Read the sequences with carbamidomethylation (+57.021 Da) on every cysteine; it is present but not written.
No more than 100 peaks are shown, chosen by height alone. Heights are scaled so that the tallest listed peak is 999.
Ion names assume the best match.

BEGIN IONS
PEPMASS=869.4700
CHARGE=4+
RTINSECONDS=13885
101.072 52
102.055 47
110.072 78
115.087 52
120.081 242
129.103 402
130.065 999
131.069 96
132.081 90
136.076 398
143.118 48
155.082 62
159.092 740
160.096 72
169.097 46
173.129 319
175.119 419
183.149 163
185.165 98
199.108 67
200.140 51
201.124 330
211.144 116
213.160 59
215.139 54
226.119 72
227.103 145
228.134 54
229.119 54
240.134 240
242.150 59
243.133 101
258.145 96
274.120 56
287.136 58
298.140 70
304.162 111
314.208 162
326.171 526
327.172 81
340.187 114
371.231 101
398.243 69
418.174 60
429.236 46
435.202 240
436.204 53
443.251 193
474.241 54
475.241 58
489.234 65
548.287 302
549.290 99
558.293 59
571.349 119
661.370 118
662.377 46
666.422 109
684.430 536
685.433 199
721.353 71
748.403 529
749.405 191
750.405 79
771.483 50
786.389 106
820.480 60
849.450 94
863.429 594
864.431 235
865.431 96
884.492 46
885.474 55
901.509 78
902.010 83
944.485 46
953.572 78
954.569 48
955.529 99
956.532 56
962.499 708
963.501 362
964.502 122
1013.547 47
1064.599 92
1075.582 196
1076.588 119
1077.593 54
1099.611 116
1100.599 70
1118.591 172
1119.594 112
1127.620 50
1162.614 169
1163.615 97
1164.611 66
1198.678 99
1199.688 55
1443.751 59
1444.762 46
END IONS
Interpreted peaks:
175.119,y1
304.162,y2
435.202,y3
548.287,y4
661.370,y5
748.403,y6
863.429,y7
962.499,y8
1075.582,y9
1162.614,y10
201.124,b2
314.208,b3
443.251,b4
571.349,b5
684.430,b6
953.572,b9
901.509,b16 2+
287.136,y2-NH3
418.174,y3-NH3
944.485,y8-H2O
1443.751,y25-H2O 2+
666.422,b6-H2O
173.129,a2
183.149,int. IP-CO
185.165,int. IV-CO
199.108,int. PT
200.140,int. AK
211.144,int. IP
213.160,int. IV
215.139,int. IE-CO
227.103,int. PE
229.119,int. LD
240.134,int. EK-H2O
243.133,int. IE
258.145,int. EK
274.120,int. WS
326.171,int. PLD
340.187,int. PEL
371.231,int. IEK
398.243,int. PTAK
429.236,int. DSIL
489.234,int. YPLD
558.293,int. PELFA
721.353,int. PELFAY
102.055,E immonium
120.081,F immonium
136.076,Y immonium
159.092,W immonium
160.096,W immonium isotope
327.172,int. PLD isotope
436.204,y3 isotope
549.290,y4 isotope
662.377,y5 isotope
685.433,b6 isotope
749.405,y6 isotope
750.405,y6 2nd isotope
864.431,y7 isotope
865.431,y7 2nd isotope
902.010,b16 2+ isotope
954.569,b9 isotope
963.501,y8 isotope
964.502,y8 2nd isotope
1076.588,y9 isotope
1077.593,y9 2nd isotope
1163.615,y10 isotope
1164.611,y10 2nd isotope
ID: SLIEKIPTAKPELFAYPLDWSIVDSILMER
Chance of being right: 99%
Monoisotopic mass: 3473.8520 Da; Share of listed intensity explained: 75%; Bond coverage: 17 of 29; From protein: RNA-binding protein 25 (RBM25, P49756); Protein positions: 740-769

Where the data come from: The sample derives from Homo sapiens. The sample: material: peripheral blood mononuclear cells; treatment: untreated control; extract: nuclear proteins; method: Q Exactive LC-MS/MS. Digestion protease: trypsin. Tandem mass spectra were obtained by HCD.